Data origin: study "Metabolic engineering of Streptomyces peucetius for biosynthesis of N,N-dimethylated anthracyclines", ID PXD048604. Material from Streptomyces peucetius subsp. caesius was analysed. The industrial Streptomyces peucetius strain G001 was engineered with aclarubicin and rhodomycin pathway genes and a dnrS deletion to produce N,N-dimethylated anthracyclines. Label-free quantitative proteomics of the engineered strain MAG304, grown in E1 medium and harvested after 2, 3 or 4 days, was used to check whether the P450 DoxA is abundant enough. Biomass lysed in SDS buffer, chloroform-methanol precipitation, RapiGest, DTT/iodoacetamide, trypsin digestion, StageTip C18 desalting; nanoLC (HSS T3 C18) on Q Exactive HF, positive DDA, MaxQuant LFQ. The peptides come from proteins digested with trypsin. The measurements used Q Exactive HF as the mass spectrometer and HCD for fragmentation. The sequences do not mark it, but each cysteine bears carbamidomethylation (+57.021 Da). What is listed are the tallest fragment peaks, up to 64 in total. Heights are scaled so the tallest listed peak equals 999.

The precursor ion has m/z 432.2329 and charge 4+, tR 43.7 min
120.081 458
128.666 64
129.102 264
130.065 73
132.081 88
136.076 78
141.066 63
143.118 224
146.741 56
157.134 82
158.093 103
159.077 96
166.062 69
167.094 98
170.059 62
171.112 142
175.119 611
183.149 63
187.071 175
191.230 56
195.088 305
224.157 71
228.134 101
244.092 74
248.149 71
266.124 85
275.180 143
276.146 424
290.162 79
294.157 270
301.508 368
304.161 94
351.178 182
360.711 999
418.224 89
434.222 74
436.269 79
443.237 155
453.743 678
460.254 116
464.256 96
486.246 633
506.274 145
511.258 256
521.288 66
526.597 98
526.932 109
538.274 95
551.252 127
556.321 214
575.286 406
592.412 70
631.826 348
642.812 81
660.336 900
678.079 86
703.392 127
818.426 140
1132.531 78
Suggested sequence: LGVHGLGADADFLRER 70% / IGVHGLGADADFLRER 25%
I/L variants: identical fragment masses.
Peak labels (best match):
y5++: 360.711
y12++: 660.336
y7++: 453.743
y13+++: 486.246
y1+: 175.119
immonium F: 120.081
y10++: 575.286
y11++: 631.826
int(HG): 195.088
int(GVH): 294.157
y8++: 511.258
a2+: 143.118
y4-NH3+: 556.321
int(GVHG): 351.178
int(AD): 187.071
y3-NH3+: 443.237
b2+: 171.112
y5-NH3+: 703.392
y1-NH3+: 158.093
int(GLG): 228.134
int(AD-CO): 159.077
b5+: 464.256
y15+++: 538.274
y2+: 304.161
y6++: 418.224
a5+: 436.269
y10-NH3+: 1132.531
int(GAD): 244.092